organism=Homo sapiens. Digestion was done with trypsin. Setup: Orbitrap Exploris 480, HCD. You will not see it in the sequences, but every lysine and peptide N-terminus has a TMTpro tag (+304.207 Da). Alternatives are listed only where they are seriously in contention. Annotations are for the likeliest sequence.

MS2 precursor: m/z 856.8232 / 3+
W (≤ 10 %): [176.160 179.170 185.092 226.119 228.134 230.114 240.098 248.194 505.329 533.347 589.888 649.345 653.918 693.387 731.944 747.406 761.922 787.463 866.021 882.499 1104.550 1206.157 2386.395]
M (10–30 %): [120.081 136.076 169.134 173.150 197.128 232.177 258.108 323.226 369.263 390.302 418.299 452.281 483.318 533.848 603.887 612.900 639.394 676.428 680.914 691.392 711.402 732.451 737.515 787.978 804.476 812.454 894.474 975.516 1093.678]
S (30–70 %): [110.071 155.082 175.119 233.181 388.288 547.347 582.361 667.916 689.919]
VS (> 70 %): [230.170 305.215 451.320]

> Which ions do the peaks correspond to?
136.076: Imm-Y
305.215: whole tag
390.302: a1
418.299: b1
451.320: y1
505.329: b2
582.361: y2
691.392: b4
804.476: b5
882.499: y5

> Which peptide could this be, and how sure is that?
LSEGLEGTKYSNVMK
Assignment confidence: 99%

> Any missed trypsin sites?
The count is 1, after K9.